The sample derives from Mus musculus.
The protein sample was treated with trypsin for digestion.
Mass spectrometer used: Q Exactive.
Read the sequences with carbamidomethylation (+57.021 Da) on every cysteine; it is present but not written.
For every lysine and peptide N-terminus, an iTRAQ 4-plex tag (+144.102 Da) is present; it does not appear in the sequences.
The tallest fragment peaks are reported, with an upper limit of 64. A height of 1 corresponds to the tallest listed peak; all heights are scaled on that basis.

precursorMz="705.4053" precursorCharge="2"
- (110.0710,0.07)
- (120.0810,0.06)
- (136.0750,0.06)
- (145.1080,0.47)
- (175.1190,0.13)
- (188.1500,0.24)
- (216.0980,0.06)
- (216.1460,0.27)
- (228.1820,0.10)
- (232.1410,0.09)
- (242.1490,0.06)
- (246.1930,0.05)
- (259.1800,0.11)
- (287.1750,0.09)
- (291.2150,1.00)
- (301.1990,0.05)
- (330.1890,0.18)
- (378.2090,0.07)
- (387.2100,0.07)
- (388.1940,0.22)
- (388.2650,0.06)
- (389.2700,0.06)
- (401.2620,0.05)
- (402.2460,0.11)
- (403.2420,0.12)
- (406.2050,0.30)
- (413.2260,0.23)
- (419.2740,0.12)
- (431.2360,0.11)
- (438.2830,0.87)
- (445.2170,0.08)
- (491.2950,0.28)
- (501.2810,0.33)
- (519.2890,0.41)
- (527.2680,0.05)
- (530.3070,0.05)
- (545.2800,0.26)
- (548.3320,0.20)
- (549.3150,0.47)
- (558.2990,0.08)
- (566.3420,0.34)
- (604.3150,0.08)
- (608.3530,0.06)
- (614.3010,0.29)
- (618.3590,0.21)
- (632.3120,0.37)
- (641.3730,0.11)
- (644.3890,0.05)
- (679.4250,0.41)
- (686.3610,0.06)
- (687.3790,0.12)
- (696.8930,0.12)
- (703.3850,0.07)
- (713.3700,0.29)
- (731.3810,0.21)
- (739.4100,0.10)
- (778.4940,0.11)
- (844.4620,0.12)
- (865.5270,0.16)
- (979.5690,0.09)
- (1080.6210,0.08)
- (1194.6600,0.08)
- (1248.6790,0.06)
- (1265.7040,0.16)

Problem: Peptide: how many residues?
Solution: Peptide length = 10 residues.

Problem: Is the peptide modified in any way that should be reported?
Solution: None.

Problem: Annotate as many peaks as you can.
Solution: 291.22 y1 +K | 438.28 y2 +F | 566.34 y3 +Q | 679.43 y4 +I | 778.49 y5 +V | 865.53 y6 +S | 979.57 y7 +N | 1080.62 y8 +T | 1194.66 y9 +N | 216.15 b1 +A | 330.19 b2 +N | 431.24 b3 +T | 545.28 b4 +N | 632.31 b5 +S | 731.38 b6 +V | 844.46 b7 +I | 548.33 y3-H2O | 549.32 y3-NH3 | 413.23 b3-H2O | 527.27 b4-H2O | 614.30 b5-H2O | 713.37 b6-H2O | 188.15 a1 | 403.24 a3 | 604.32 a5 | 703.39 a6 | 696.89 prec-NH3++ | 216.10 int(NT) | 242.15 int(IQ) | 120.08 Imm-F | 145.11 cleaved tag

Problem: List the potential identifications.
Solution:
* ANTNSVIQFK [confident, 99%]